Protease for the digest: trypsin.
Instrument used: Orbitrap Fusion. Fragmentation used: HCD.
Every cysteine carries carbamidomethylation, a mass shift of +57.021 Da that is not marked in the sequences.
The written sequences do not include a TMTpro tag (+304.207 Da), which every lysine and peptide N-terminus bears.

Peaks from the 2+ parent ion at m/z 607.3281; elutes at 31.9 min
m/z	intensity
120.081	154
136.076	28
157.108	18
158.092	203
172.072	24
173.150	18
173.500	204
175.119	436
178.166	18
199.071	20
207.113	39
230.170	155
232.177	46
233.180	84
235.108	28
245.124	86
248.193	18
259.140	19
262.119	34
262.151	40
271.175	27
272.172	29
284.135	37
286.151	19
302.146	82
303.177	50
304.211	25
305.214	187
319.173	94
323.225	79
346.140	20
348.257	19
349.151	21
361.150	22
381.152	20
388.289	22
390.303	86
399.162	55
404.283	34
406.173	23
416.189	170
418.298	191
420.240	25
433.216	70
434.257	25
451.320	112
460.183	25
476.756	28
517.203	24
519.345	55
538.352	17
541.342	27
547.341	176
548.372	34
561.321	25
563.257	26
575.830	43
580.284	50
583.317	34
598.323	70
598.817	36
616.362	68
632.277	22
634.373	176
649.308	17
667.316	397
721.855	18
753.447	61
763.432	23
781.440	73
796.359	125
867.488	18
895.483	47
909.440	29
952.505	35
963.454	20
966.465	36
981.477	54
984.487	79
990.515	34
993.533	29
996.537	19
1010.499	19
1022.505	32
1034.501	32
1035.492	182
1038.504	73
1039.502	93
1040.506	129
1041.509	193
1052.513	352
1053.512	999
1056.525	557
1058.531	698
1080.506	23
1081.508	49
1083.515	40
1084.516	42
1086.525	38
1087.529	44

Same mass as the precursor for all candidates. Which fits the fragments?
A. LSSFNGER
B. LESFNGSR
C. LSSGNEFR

LESFNGSR, listed as B.

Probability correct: 0.99
Identified fragments: 120.081 Imm-F; 157.108 y1-H2O+; 158.092 y1-NH3+; 175.119 y1+; 245.124 y2-NH3+; 262.151 y2+; 302.146 y3-NH3+; 305.214 whole tag; 319.173 y3+; 349.151 SFN internal; 390.303 a1+; 406.173 SFNG internal; 416.189 y4-NH3+; 418.298 b1+; 433.216 y4+; 519.345 a2+; 547.341 b2+; 563.257 y5-NH3+; 580.284 y5+; 598.323 p-H2O++; 598.817 p-NH3++; 616.362 b3-H2O+; 634.373 b3+; 649.308 y6-H2O+; 667.316 y6+; 753.447 a4+; 763.432 b4-H2O+; 781.440 b4+; 796.359 y7+; 867.488 a5+; 895.483 b5+; 952.505 b6+; 1022.505 b7-NH3+